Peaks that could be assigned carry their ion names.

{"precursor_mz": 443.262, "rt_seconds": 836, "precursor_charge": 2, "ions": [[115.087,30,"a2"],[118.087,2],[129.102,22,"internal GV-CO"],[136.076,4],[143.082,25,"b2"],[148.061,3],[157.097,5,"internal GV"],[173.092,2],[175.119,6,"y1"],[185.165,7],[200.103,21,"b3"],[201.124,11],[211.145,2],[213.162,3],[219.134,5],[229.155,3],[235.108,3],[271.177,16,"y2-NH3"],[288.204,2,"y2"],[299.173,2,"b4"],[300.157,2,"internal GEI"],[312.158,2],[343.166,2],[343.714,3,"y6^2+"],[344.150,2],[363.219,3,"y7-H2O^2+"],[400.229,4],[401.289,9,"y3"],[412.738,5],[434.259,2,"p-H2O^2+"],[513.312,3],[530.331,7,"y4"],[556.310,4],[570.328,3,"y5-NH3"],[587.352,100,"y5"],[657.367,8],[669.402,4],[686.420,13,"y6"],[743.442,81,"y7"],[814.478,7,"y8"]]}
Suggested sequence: AAGVGEIIR (confident, 99%)
Elemental formula: C38H68N12O12
Monoisotopic mass: 884.5080 Da
Explained intensity: 82%
Backbone bonds with an ion: 8 of 8
Source protein: UDP-N-acetylmuramoylalanine--D-glutamate ligase (murD, A0A1M6CCH0)
Residues: 392-400

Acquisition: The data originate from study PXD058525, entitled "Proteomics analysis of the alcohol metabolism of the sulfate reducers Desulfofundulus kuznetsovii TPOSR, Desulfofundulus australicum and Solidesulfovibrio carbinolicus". Label-free proteomics of sulfate-reducing bacteria grown on different alcohols as electron donors, with lactate as a non-alcohol control, to identify the alcohol dehydrogenases and aldehyde oxidoreductases used. Desulfofundulus kuznetsovii TPOSR was grown on methanol, ethanol, propanediols, butanol, pentanol and heptanol, with and without cobalt and vitamin B12. Desulfofundulus australicum and Solidesulfovibrio carbinolicus were grown on methanol, ethanol and lactate, in biological triplicates. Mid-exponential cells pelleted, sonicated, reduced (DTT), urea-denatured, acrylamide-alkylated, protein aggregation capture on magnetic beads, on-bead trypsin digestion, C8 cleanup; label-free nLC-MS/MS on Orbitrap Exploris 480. Sample conditions: organism: Desulfofundulus kuznetsovii; strain: TPOSR; material: cells; genotype: wild type; treatment: electron donor: lactate (control); dose: 20 mM; time: mid-exponential phase; setting: 55 °C. Peptides were produced with trypsin as the protease. Mass spectrometer: Orbitrap Exploris 480. Fragmentation method: HCD.